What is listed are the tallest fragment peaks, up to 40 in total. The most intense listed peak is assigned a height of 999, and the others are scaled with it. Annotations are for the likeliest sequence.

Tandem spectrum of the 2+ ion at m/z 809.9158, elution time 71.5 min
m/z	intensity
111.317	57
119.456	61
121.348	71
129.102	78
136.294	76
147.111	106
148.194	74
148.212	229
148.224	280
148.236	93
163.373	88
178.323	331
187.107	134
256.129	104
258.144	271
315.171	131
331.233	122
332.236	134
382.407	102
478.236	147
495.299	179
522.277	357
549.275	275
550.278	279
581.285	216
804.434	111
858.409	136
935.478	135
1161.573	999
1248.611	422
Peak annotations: 804.434 [y8+], 935.478 [y9+], 1161.573 [y11+], 581.285 [y11++], 1248.611 [y12+], 187.107 [b2+], 258.144 [b3+]
Candidates, best first:
1) SVALSPEMGSPIAGFR (prob. 0.90)
Modified residues: none
Chemical formula: C71H115N19O22S
Explained intensity: 39%
Cleavages seen: 6 of 15
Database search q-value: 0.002

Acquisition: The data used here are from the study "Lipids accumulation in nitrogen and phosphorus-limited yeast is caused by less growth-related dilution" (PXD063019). The study's record names Yarrowia lipolytica and Rhodotorula toruloides. The sample: strain: IFO0880; material: cells; method: label-free data-dependent acquisition, Orbitrap Fusion Lumos. Digested with trypsin. The technique used to fragment the peptides was HCD.